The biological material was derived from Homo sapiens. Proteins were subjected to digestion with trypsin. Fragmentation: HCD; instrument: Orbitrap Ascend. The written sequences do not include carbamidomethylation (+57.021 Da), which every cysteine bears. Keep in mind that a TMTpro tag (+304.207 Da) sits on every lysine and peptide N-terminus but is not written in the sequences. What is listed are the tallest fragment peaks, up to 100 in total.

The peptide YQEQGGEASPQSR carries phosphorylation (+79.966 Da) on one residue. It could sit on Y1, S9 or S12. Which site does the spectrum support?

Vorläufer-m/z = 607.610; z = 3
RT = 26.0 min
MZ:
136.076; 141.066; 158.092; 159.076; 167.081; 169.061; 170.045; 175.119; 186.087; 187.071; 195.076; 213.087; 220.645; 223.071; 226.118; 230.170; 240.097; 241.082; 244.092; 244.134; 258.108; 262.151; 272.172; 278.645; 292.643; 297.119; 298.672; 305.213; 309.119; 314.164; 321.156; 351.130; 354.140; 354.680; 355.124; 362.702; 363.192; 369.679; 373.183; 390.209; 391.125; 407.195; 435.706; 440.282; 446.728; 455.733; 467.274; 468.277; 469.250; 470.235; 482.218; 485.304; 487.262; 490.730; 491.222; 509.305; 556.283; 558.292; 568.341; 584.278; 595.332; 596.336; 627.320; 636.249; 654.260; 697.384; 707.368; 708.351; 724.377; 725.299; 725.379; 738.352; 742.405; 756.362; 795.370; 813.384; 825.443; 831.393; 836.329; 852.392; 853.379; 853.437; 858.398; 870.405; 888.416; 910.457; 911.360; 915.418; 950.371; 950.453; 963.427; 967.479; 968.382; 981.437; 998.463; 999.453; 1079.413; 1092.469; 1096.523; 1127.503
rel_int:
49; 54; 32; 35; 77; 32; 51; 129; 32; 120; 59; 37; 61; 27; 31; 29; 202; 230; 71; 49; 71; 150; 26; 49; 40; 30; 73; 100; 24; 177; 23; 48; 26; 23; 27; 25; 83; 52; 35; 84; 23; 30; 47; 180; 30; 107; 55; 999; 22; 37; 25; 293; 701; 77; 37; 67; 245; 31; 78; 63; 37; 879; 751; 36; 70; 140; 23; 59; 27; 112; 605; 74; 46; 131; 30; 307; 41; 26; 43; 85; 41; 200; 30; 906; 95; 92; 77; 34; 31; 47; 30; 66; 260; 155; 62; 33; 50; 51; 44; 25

A modification at S9 accounts for y2 at 262.151, y3 at 390.209 and y4 at 487.262, whereas one at S12 does not. Judged by b1 at 468.277, b2 at 596.336 and b3 at 725.379, the fit is to S9 and not to Y1. The position is S9, as in YQEQGGEAS(+79.97)PQSR.

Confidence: 0.99
Peak identities:
175.119,y1
262.151,y2
390.209,y3
487.262,y4
244.134,y4++
654.260,y5
725.299,y6
911.360,y8
968.382,y9
468.277,b1
596.336,b2
725.379,b3
853.437,b4
910.457,b5
967.479,b6
1096.523,b7
158.092,y1-NH3
373.183,y3-NH3
469.250,y4-H2O
470.235,y4-NH3
556.283,y5-H3PO4
636.249,y5-H2O
278.645,y5-H3PO4++
627.320,y6-H3PO4
314.164,y6-H3PO4++
756.362,y7-H3PO4
836.329,y7-H2O
813.384,y8-H3PO4
407.195,y8-H3PO4++
870.405,y9-H3PO4
950.371,y9-H2O
435.706,y9-H3PO4++
998.463,y10-H3PO4
1079.413,y10-NH3
1127.503,y11-H3PO4
707.368,b3-H2O
708.351,b3-NH3
950.453,b6-NH3
440.282,a1
568.341,a2
697.384,a3
825.443,a4
159.076,int(GE-CO)
169.061,int(GE-H2O)
186.087,int(QG)
187.071,int(GE)
226.118,int(PQ)
240.097,int(QE-H2O)
244.092,int(GGE)
258.108,int(QE)
136.076,imm Y
305.213,intact tag